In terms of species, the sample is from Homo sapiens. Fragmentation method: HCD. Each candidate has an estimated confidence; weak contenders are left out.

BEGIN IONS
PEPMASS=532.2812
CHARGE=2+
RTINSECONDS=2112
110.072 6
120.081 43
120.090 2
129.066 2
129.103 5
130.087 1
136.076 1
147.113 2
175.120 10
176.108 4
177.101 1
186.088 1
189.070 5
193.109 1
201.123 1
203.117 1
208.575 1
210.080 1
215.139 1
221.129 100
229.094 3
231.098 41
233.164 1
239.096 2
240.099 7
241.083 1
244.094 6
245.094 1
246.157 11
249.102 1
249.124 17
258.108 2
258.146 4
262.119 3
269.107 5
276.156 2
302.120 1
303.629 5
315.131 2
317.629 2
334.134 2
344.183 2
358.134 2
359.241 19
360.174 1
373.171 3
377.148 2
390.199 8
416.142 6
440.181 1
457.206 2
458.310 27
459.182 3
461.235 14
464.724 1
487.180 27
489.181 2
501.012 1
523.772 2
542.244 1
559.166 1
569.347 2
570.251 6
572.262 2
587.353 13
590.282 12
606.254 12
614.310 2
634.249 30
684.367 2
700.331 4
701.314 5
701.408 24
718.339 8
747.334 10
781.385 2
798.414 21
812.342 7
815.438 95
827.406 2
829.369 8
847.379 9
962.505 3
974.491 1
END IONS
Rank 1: TFNNEVLAR [99%]
Modified residues: none | Monoisotopic mass: 1062.5458 Da | Matched intensity: 55% | Organism: Homo sapiens | Precursor neutral mass: 1062.548 Da
Peak identities: 120.081 = F immonium; 175.120 = y1; 221.129 = a2; 229.094 = int NN; 244.094 = int NE; 246.157 = y2; 249.124 = b2; 262.119 = int FN; 358.134 = int NNE; 359.241 = y3; 457.206 = int NNEV; 458.310 = y4; 523.772 = precursor-NH3 2+; 569.347 = y5-H2O; 587.353 = y5; 606.254 = b5; 684.367 = y6-NH3; 798.414 = y7-NH3; 815.438 = y7; 962.505 = y8
Probably co-isolated: HM[+15.9949]MAFIEQEANEK (3+), giving 147.113 = y1; 276.156 = y2; 390.199 = y3; 416.142 = b3; 461.235 = y4; 487.180 = b4; 590.282 = y5; 634.249 = b5; 718.339 = y6; 747.334 = b6; 847.379 = y7